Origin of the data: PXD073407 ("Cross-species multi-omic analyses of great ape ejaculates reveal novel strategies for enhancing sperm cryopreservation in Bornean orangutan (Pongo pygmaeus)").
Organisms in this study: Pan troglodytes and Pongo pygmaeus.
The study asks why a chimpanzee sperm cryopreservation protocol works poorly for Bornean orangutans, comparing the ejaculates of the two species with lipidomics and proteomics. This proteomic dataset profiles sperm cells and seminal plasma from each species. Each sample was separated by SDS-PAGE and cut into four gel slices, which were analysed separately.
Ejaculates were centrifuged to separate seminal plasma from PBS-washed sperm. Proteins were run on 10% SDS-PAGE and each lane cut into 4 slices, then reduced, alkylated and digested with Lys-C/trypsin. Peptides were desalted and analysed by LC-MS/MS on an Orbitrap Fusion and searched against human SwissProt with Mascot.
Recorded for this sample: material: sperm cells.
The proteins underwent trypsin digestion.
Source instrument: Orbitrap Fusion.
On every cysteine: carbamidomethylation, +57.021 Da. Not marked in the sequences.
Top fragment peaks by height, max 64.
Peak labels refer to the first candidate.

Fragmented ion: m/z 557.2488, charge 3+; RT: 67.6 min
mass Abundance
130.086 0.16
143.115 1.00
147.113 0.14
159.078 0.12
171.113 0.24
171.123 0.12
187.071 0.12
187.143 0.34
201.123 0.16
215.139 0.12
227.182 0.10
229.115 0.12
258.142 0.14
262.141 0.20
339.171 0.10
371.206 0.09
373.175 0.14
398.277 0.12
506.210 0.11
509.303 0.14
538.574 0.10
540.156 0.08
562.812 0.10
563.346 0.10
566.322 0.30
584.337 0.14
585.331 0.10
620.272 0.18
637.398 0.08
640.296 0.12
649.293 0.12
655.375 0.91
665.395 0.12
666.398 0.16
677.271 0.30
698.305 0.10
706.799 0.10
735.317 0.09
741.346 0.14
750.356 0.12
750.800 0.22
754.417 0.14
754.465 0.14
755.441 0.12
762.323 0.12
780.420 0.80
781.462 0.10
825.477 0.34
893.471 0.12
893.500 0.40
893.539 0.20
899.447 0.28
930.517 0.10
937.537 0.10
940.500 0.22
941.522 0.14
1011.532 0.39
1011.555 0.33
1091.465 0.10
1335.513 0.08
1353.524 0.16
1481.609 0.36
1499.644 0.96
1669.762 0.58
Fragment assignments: 147.11: y1 +K, 262.14: y2 +D, 506.21: y4 +DE, 649.29: y11^2+, 706.80: y12^2+ +D, 1499.64: y13 +S, 171.11: b2 +GL, 258.14: b3 +S, 373.18: b4 +D, 540.16: b5 +E(+37.95), 130.09: y1-17, 640.30: y11-18^2+, 698.31: y12-17^2+, 1481.61: y13-18
Top candidate: GLSDELALVDLDEDK with a calcium ion in place of two protons (+37.947 Da) (unlocalised)
Match confidence: 90%